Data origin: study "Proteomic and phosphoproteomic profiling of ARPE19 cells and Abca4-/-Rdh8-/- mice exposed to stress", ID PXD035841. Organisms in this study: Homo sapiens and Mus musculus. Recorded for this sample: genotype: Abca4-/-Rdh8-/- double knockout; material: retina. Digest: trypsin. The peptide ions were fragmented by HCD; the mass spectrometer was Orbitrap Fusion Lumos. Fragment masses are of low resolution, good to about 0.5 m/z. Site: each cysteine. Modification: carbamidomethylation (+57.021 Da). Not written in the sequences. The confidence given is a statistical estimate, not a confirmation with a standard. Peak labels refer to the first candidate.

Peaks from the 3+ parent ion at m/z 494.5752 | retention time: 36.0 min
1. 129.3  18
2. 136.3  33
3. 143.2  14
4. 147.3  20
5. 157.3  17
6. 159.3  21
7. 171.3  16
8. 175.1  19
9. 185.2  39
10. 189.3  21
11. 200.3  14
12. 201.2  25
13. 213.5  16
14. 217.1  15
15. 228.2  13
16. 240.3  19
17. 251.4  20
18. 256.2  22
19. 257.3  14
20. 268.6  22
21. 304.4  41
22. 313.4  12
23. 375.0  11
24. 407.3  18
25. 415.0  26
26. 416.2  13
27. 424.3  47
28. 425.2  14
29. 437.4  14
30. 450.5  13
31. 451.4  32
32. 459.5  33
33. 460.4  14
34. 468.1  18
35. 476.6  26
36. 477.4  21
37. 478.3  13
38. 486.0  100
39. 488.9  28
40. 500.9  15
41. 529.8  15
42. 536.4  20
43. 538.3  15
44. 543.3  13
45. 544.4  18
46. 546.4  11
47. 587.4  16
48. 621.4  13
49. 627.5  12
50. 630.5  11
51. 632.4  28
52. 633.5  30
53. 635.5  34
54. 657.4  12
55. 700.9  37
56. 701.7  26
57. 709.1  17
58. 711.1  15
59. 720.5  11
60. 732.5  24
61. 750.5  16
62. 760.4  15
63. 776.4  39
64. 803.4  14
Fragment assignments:
* 147.3 = y1 +K
* 621.4 = y5
* 750.5 = y6 +E
* 424.3 = y7++ +P
* 627.5 = y11++
* 240.3 = b4++
* 536.4 = b5 +G
* 635.5 = b6 +V
* 732.5 = b7 +P
* 201.2 = a2
Candidate sequences:
* VEIHGVPEDCAQK (95%)
Elemental formula: C62H100N18O22S | Calculated mass: 1480.6980 Da | Matched intensity: 17% | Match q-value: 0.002 | Species: Mus musculus